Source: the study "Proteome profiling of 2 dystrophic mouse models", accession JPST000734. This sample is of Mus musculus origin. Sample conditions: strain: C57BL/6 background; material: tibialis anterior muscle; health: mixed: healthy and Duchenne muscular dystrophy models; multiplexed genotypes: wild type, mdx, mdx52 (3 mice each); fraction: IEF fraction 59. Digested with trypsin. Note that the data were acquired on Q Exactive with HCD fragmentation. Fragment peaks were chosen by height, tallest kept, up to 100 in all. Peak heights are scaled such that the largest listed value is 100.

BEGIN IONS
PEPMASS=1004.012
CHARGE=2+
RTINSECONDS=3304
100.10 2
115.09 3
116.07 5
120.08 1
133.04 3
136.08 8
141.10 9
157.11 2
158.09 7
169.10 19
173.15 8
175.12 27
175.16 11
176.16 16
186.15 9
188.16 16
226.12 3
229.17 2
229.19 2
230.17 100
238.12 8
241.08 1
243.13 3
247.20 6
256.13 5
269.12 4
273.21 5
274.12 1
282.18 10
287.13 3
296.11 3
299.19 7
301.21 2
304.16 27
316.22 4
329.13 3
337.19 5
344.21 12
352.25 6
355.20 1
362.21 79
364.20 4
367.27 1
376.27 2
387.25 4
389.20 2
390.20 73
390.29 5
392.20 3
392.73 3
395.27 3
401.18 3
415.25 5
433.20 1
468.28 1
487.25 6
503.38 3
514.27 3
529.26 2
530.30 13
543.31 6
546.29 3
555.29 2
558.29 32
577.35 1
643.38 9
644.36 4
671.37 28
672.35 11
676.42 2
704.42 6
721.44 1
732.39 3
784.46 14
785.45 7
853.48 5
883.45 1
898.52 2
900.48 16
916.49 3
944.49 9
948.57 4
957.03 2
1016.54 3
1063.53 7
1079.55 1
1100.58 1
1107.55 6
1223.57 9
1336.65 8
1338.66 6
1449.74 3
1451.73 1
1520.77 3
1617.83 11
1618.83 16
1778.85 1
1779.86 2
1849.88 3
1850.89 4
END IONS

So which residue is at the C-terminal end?
Arginine, R.

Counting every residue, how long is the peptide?
The peptide is 15 residues long.

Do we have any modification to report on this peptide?
Yes, the peptide bears a TMT 6/10/11-plex tag on the N-terminus, carbamidomethylation on C1 and carbamidomethylation on C6.

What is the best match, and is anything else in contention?
(+229.16)-C(+57.02)PALLC(+57.02)YPASVLEER
Confidence in the match: 99%
Next best: n/a

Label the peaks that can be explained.
y1+ 175.12
y2+ 304.16
y3+ 433.20
y4+ 546.29
y6+ 732.39
y8+ 900.48
y9+ 1063.53
y10+ 1223.57
y11+ 1336.65
y12+ 1449.74
y13+ 1520.77
y14+ 1617.83
b1+ 390.20
b2+ 487.25
b3+ 558.29
b4+ 671.37
b5+ 784.46
b6+ 944.49
b7+ 1107.55
y1-H2O+ 157.11
y1-NH3+ 158.09
y2-NH3+ 287.13
y4-NH3+ 529.26
y8-NH3+ 883.45
a1+ 362.21
a3+ 530.30
a4+ 643.38
a6+ 916.49
a7+ 1079.55
internal PA-CO 141.10
internal PA 169.10
internal PAS-H2O 238.12
internal LE 243.13
internal PAS 256.13
internal LC(+57.02) 274.12
internal PAL 282.18
internal PASV 355.20
internal PALL 395.27
internal PASVL 468.28
internal PALLC(+57.02) 555.29
immonium C(cam) 133.04
immonium Y 136.08
tag ion 230.17
y14+ isotope 1618.83

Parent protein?
Transcription termination factor 2, mitochondrial (Mterf2, Q8BKY8), residues 288 to 302.

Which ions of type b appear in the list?
b1, b2, b3, b4, b5, b6 and b7.